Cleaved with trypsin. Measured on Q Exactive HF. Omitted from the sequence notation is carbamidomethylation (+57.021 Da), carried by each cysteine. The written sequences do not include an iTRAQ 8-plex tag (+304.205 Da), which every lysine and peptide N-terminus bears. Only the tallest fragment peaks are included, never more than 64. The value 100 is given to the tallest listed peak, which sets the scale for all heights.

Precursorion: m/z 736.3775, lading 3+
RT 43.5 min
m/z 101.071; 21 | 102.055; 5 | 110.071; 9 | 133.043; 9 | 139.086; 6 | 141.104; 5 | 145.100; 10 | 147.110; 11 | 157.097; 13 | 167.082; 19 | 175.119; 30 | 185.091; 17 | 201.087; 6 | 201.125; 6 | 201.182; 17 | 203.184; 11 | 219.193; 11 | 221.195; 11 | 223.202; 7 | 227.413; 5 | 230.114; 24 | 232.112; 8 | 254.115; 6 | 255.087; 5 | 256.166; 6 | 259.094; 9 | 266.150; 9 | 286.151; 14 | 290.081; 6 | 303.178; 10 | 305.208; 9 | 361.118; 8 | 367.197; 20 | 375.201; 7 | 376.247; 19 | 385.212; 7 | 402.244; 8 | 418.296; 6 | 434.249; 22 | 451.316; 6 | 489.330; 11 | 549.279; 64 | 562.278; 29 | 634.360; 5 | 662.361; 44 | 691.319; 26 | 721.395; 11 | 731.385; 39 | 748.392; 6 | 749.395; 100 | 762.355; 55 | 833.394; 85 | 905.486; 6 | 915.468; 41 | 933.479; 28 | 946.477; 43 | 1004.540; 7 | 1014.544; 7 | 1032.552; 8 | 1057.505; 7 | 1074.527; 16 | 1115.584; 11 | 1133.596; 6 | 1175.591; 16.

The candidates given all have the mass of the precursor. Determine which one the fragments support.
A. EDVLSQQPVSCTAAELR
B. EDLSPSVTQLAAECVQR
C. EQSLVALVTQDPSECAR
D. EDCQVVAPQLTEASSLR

Best fit: B
b and y ions matched: 3 for A, 17 for B, 2 for C and 4 for D.

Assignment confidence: 99%
Fragment assignments: {"imm. Q": 101.071, "imm. E": 102.055, "imm. C(cam)": 133.043, "internal SP-CO": 157.097, "internal SP-H2O": 167.082, "y1+": 175.119, "internal SP": 185.091, "internal AE": 201.087, "internal LS": 201.125, "internal TQ": 230.114, "internal LAA": 256.166, "y2-NH3+": 286.151, "internal EC": 290.081, "y2+": 303.178, "internal AEC": 361.118, "y3+": 402.244, "b1+": 434.249, "b2+": 549.279, "y4+": 562.278, "a3+": 634.360, "b3+": 662.361, "y5+": 691.319, "b4-H2O+": 731.385, "b4+": 749.395, "y6+": 762.355, "y7+": 833.394, "a6+": 905.486, "b6-H2O+": 915.468, "b6+": 933.479, "y8+": 946.477, "b7-H2O+": 1014.544, "b7+": 1032.552, "y9-NH3+": 1057.505, "y9+": 1074.527, "b8-H2O+": 1115.584, "b8+": 1133.596, "y10+": 1175.591}